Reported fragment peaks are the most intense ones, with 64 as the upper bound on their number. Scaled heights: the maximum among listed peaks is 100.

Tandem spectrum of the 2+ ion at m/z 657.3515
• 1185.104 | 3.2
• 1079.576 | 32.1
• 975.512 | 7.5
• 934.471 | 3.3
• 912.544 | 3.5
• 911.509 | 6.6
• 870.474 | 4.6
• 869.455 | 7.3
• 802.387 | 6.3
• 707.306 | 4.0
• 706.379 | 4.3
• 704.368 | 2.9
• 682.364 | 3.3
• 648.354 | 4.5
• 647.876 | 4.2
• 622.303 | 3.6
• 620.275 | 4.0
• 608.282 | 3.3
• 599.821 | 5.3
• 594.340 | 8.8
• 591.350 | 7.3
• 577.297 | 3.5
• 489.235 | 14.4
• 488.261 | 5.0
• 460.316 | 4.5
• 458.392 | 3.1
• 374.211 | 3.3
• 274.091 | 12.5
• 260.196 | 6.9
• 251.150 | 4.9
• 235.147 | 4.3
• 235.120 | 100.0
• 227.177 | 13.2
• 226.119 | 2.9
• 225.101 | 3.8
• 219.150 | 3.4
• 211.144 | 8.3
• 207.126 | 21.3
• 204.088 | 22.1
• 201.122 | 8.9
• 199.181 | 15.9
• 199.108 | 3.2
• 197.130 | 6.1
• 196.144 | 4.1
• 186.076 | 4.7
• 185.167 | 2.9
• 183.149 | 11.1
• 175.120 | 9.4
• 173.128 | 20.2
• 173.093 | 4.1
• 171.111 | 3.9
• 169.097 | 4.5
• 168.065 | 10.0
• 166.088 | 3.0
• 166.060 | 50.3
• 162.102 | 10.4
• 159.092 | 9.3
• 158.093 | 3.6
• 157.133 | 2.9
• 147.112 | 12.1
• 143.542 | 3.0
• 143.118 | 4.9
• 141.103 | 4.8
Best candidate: PHPLYDMSLLK
Estimated probability: 0.99
Formula: C61H96N14O16S | Intensity explained: 39% | Backbone bonds with an ion: 7 of 10 | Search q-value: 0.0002 | Protein's organism: Homo sapiens | Observed mass: 1312.688 Da | Termini: one end was not made by the enzyme
What each peak is:
• 1185.104 | 3.2 [?]
• 1079.576 | 32.1 [y9]
• 975.512 | 7.5 [?]
• 934.471 | 3.3 [?]
• 912.544 | 3.5 [?]
• 911.509 | 6.6 [?]
• 870.474 | 4.6 [?]
• 869.455 | 7.3 [y7]
• 802.387 | 6.3 [?]
• 707.306 | 4.0 [internal-PLYDMS]
• 706.379 | 4.3 [y6]
• 704.368 | 2.9 [?]
• 682.364 | 3.3 [?]
• 648.354 | 4.5 [prec-H2O^2]
• 647.876 | 4.2 [?]
• 622.303 | 3.6 [?]
• 620.275 | 4.0 [internal-PLYDM]
• 608.282 | 3.3 [?]
• 599.821 | 5.3 [y10-H2O^2]
• 594.340 | 8.8 [?]
• 591.350 | 7.3 [y5]
• 577.297 | 3.5 [?]
• 489.235 | 14.4 [internal-PLYD]
• 488.261 | 5.0 [?]
• 460.316 | 4.5 [y4]
• 458.392 | 3.1 [?]
• 374.211 | 3.3 [?]
• 274.091 | 12.5 [?]
• 260.196 | 6.9 [y2]
• 251.150 | 4.9 [?]
• 235.147 | 4.3 [?]
• 235.120 | 100.0 [b2]
• 227.177 | 13.2 [?]
• 226.119 | 2.9 [?]
• 225.101 | 3.8 [?]
• 219.150 | 3.4 [?]
• 211.144 | 8.3 [?]
• 207.126 | 21.3 [a2]
• 204.088 | 22.1 [?]
• 201.122 | 8.9 [?]
• 199.181 | 15.9 [?]
• 199.108 | 3.2 [?]
• 197.130 | 6.1 [?]
• 196.144 | 4.1 [?]
• 186.076 | 4.7 [?]
• 185.167 | 2.9 [?]
• 183.149 | 11.1 [?]
• 175.120 | 9.4 [?]
• 173.128 | 20.2 [?]
• 173.093 | 4.1 [?]
• 171.111 | 3.9 [?]
• 169.097 | 4.5 [?]
• 168.065 | 10.0 [?]
• 166.088 | 3.0 [?]
• 166.060 | 50.3 [?]
• 162.102 | 10.4 [?]
• 159.092 | 9.3 [?]
• 158.093 | 3.6 [?]
• 157.133 | 2.9 [?]
• 147.112 | 12.1 [y1]
• 143.542 | 3.0 [?]
• 143.118 | 4.9 [?]
• 141.103 | 4.8 [?]

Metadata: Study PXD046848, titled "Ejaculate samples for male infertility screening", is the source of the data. Material from Homo sapiens was analysed. Sample details: material: seminal plasma; clinical group: healthy normozoospermic fertile. Enzyme: trypsin. Analysis was carried out on Q Exactive HF.